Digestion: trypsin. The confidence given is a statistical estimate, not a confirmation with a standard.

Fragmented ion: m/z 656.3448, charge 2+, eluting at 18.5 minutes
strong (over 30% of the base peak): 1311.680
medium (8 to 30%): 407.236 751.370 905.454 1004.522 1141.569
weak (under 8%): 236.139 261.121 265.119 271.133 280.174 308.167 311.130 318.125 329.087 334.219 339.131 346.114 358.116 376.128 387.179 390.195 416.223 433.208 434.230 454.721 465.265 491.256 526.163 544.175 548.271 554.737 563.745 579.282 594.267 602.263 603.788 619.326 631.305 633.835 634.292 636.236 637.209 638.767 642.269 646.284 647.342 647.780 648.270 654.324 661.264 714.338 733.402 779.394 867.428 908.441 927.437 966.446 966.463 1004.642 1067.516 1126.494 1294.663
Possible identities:
* (cam)-IHVGDTVEGTVK | moderate
Observed mass: 1310.675 Da
Annotation:
280.174,a2
308.167,b2
390.195,b7(2+)
407.236,b3
454.721,b8(2+)
579.282,b5
647.342,prec-H2O(2+)
733.402,y7
779.394,b7
905.454,y9
908.441,b8
1004.522,y10
1141.569,y11
1311.680,prec